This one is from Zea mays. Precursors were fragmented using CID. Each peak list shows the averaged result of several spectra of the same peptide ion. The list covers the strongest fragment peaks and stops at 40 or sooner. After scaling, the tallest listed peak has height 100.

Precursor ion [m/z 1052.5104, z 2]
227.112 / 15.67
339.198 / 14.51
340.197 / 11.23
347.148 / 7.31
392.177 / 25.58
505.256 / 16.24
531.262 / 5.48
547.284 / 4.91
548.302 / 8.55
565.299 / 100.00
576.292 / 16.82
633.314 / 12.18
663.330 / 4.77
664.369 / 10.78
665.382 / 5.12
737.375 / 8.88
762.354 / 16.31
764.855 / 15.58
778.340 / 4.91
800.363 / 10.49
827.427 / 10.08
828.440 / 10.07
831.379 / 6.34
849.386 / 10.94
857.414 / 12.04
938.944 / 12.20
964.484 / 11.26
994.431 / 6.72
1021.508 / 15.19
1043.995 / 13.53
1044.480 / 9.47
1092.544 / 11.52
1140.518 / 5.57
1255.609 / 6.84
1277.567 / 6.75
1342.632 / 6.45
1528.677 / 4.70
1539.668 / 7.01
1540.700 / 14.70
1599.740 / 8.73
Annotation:
mz,ion
227.112,y2+ +AH
340.197,y3+ +L
565.299,y5+ +PQ
664.369,y6+ +V
827.427,y7+ +Y
964.484,y8+ +H
1021.508,y9+ +G
1092.544,y10+ +A
1255.609,y11+ +Y
1342.632,y12+ +S
1528.677,y14+ +GE
764.855,y14++
1599.740,y15+ +A
800.363,y15++
392.177,b3+ +DLY
505.256,b4+ +L
576.292,b5+ +A
633.314,b6+ +G
762.354,b7+ +E
849.386,b8+ +S
1140.518,b11+ +YAG
1277.567,b12+ +H
1539.668,b14+ +YV
831.379,b8-H2O+
994.431,b9-H2O+
548.302,a5+
1043.995,precursor-NH3++
339.198,PQL internal
665.382,y6+ isotope
828.440,y7+ isotope
1044.480,precursor-NH3++ isotope
Peptide matches:
  DLYLAGESYAGHYVPQLAH, probability 99%
Modified residues: none
Share of listed intensity explained: 85%
Bonds covered: 14 of 18
Stretches of unproven order: D1-Y3, P15-Q16, A18-H19